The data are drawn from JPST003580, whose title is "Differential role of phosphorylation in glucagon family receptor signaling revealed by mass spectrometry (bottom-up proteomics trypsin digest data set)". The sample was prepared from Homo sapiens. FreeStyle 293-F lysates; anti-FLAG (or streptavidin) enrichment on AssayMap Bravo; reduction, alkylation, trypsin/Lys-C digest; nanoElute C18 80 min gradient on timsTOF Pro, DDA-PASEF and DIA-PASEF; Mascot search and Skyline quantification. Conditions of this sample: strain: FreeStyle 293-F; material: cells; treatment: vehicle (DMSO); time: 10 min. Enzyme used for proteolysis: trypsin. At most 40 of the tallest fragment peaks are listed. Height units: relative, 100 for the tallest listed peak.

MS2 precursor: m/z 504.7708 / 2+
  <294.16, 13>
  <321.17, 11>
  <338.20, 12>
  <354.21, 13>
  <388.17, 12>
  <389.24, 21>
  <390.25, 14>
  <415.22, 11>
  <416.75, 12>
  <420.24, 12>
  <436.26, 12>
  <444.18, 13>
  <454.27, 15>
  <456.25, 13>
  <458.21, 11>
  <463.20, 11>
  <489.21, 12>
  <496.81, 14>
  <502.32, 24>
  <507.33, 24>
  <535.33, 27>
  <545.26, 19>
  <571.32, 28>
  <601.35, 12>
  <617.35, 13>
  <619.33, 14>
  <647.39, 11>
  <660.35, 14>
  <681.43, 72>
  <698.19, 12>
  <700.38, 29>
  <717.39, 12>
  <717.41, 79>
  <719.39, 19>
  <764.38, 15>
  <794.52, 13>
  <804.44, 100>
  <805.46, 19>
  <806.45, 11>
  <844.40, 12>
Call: [Carbamidomethyl]-FSNTLELK
Probability correct: 85%
Molecular formula: C45H73N11O15 | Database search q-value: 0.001 | Residues the ladder does not order: N3-T4, E6-K8
Identified fragments: 388.17 is b3-H2O, 389.24 is y3, 489.21 is b4-H2O, 502.32 is y4, 700.38 is y6-NH3, 717.41 is y6, 804.44 is y7